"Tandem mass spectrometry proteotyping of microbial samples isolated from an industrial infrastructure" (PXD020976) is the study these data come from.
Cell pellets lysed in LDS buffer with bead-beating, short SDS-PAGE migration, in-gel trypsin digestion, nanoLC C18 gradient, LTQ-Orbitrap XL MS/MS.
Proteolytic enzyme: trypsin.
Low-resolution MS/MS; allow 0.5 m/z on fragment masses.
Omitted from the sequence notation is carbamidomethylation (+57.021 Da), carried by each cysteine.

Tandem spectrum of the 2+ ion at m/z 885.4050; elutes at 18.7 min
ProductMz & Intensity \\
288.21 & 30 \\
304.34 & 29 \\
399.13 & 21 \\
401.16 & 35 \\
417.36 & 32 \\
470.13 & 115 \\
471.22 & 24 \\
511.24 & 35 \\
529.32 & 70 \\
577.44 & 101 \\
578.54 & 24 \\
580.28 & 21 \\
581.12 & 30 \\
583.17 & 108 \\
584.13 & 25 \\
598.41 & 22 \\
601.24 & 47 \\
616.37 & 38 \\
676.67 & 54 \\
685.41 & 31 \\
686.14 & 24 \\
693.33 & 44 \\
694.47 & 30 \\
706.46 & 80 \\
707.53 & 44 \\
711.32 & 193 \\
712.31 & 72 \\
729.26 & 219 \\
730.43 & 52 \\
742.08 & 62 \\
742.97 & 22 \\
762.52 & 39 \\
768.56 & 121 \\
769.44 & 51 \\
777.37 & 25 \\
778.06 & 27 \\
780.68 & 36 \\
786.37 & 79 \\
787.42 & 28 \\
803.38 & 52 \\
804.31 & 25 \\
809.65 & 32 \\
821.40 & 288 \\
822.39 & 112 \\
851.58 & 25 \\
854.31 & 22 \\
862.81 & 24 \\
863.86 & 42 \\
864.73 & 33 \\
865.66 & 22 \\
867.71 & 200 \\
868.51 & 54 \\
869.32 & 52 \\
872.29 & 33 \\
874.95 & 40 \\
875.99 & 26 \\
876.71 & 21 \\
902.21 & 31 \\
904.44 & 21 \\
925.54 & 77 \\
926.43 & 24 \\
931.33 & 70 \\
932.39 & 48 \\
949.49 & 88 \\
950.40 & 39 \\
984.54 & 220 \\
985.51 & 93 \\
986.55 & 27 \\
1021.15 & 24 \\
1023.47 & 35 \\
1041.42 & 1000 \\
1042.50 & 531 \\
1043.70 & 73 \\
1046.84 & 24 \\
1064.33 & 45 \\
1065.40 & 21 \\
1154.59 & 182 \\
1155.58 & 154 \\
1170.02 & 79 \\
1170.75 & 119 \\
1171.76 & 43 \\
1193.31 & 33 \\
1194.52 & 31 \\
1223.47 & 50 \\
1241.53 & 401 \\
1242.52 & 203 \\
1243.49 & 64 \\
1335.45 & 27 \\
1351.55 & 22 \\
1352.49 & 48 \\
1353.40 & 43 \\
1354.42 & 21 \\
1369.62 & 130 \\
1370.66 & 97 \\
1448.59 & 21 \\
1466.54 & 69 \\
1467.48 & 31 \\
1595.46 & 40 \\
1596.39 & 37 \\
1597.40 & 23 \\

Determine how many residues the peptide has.
15 residues long.

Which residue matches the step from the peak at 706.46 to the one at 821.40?
The difference is 114.94, which corresponds to aspartate (D), residue mass 115.03.

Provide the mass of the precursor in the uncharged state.
Neutral mass = 2 × (m/z − 1.00728) = 1768.795 Da.

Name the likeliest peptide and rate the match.
TDALQSLGYDECIER
Estimated confidence: 0.99

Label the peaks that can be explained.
{"288.21": "b3", "304.34": "y2", "401.16": "b4", "417.36": "y3", "511.24": "b5-H2O", "529.32": "b5", "577.44": "y4", "578.54": "y4 M+1", "598.41": "b6-H2O", "616.37": "b6", "706.46": "y5", "707.53": "y5 M+1", "711.32": "b7-H2O", "729.26": "b7", "730.43": "b7 M+1", "768.56": "b8-H2O or y13-H2O++", "786.37": "b8", "787.42": "b8 M+1", "803.38": "y6-H2O", "821.40": "y6", "822.39": "y6 M+1", "949.49": "b9", "950.40": "b9 M+1", "984.54": "y7", "985.51": "y7 M+1", "1023.47": "y8-H2O", "1041.42": "y8", "1042.50": "y8 M+1", "1154.59": "y9", "1155.58": "y9 M+1", "1223.47": "y10-H2O", "1241.53": "y10", "1242.52": "y10 M+1", "1351.55": "y11-H2O", "1369.62": "y11", "1370.66": "y11 M+1", "1448.59": "b13-H2O", "1466.54": "b13", "1467.48": "b13 M+1"}

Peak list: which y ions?
y2, y3, y4, y5, y6, y7, y8, y9, y10 and y11.

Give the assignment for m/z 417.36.
m/z 417.36 is y3: the last 3 residues (IER), charge 1+.

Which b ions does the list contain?
b3, b4, b5, b6, b7, b8, b9 and b13.